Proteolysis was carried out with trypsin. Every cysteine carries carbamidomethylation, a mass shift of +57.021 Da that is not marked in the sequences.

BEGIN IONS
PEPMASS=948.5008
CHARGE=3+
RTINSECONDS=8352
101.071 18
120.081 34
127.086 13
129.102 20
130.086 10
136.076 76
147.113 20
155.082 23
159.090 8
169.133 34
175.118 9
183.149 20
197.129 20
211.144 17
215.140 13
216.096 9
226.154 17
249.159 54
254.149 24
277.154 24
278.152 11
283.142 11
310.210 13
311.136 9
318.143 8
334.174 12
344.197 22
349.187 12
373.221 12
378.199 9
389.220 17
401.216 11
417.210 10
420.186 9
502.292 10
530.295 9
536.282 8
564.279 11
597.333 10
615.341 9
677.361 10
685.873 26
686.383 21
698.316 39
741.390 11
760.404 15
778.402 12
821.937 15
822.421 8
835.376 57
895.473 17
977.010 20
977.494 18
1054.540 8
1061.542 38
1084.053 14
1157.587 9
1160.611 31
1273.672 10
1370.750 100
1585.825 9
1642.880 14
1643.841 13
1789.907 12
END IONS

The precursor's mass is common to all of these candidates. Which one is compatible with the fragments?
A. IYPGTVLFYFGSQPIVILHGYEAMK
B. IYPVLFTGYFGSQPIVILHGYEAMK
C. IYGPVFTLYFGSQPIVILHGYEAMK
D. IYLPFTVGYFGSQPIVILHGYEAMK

The answer is C, IYGPVFTLYFGSQPIVILHGYEAMK. Matched fragment ions of the b and y series: 17 for A, 17 for B, 23 for C and 17 for D.

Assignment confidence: 0.99
Ions assigned: 101.071 = immonium Q, 120.081 = immonium F, 127.086 = int GP-CO, 129.102 = y1-H2O, 130.086 = y1-NH3, 136.076 = immonium Y, 147.113 = y1, 155.082 = int GP, 169.133 = int PV-CO, 183.149 = int PI-CO, 197.129 = int PV, 211.144 = int PI, 215.140 = int TL, 216.096 = int SQ, 249.159 = a2, 254.149 = int GPV, 277.154 = b2, 278.152 = y2, 283.142 = int YF-CO, 310.210 = int PIV, 311.136 = int YF, 318.143 = int YGP, 334.174 = b3, 344.197 = int PVF, 349.187 = y3, 378.199 = int TLY, 401.216 = int GPVF, 417.210 = int YGPV, 420.186 = int FGSQ, 530.295 = b5, 677.361 = b6, 685.873 = y12^2, 698.316 = y6, 741.390 = y13-NH3^2, 760.404 = b7-H2O, 778.402 = b7, 821.937 = y15^2, 835.376 = y7, 895.473 = y16^2, 977.010 = y17^2, 1061.542 = y9, 1084.053 = y19^2, 1157.587 = y20^2, 1160.611 = y10, 1273.672 = y11, 1370.750 = y12, 1585.825 = y14, 1642.880 = y15, 1789.907 = y16